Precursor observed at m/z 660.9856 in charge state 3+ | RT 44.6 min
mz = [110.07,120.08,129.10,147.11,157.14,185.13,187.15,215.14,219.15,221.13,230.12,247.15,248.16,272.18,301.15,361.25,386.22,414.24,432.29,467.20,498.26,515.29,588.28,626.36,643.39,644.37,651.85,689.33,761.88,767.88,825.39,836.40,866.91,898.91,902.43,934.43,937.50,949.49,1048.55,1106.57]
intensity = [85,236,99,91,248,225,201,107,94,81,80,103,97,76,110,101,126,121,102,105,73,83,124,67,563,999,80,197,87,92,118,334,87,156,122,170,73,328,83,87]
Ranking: {"IAM[+15.9949]DYADHVIFTSDNPR": 0.99}
Modifications: oxidation on M3
Chemical formula: C86H129N23O29S
Monoisotopic mass: 1979.9047 Da
Mass error: +15.3 ppm
Matched intensity: 45%
Bond coverage: 11 of 16
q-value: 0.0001
Source protein: UDP-N-acetylmuramoyl-L-alanyl-D-glutamate--2,6-diaminopimelate ligase (murE, A0AAW9JXV3)
Residues: 396-412
Species: Carnobacterium maltaromaticum
Neutral mass: 1979.935 Da
Residues the ladder does not order: Y5-H8, S13-D14, P16-R17
Annotated peaks:
- 110.07: imm. H
- 120.08: imm. F
- 157.14: a2
- 185.13: b2
- 272.18: y2
- 386.22: y3
- 467.20: b8++
- 588.28: y5
- 689.33: y6
- 767.88: y13++
- 825.39: y14++
- 836.40: y7
- 866.91: y15-CH4SO++
- 898.91: y15++
- 902.43: y16-CH4SO++
- 934.43: y16++
- 949.49: y8
- 1048.55: y9

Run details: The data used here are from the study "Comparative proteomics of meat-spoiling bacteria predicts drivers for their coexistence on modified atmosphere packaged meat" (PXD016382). Sample details: material: bacterial cells; medium: meat simulation medium; time: exponential growth phase. The proteins underwent trypsin digestion. Instrument = Q Exactive HF-X; fragmentation = HCD.